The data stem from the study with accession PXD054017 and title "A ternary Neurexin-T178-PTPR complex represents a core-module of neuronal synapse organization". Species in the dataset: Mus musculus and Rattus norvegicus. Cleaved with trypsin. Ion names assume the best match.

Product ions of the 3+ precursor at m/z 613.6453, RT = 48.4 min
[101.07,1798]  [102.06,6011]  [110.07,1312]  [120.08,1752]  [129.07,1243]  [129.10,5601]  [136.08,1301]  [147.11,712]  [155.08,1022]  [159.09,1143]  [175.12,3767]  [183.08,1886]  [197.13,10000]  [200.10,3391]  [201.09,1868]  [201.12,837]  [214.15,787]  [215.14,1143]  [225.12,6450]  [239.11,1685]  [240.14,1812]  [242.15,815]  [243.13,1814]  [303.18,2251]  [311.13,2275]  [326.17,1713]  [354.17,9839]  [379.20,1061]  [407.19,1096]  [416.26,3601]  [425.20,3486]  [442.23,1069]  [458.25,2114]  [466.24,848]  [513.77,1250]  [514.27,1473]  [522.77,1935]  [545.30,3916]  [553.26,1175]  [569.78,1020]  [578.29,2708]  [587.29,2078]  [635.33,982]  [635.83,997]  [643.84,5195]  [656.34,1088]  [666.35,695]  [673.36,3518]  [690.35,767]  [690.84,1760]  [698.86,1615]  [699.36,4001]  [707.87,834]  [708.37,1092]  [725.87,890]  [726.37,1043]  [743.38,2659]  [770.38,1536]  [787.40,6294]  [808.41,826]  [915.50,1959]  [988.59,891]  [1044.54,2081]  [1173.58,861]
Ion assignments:
mz,ion
197.13,a2
354.17,b3
225.12,b2
787.40,y6
102.06,immonium E
643.84,y10++
699.36,y11-NH3++
545.30,y4
175.12,y1
416.26,y3
673.36,y5
425.20,b4
200.10,internal AQ
578.29,y9-H2O++
743.38,y12++
303.18,y2
458.25,y7++
1044.54,y8
587.29,y9++
915.50,y7
522.77,y8++
183.08,internal EA-H2O
201.09,internal EA
243.13,internal LE
101.07,immonium Q
326.17,a3
698.86,y11-H2O++
770.38,y6-NH3
514.27,y8-H2O++ iso1
513.77,y8-H2O++
553.26,b5
215.14,internal LE-CO
407.19,b4-H2O
708.37,y11++ iso1
656.34,y5-NH3
442.23,internal LEAQ
635.83,y10-NH3++ iso1
635.33,y10-NH3++
1173.58,y9
707.87,y11++
242.15,internal QL
214.15,internal QL-CO
666.35,b6
ID: [Gln->pyro-Glu]-QLEAQLEEKNQELQR - 99%
Theoretical neutral mass: 1837.9170 Da
Intensity explained: 79%
Backbone bonds with an ion: 13 of 14
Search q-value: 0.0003
Neutral mass: 1837.914 Da
Order not fixed by the main ion series: Q1-L2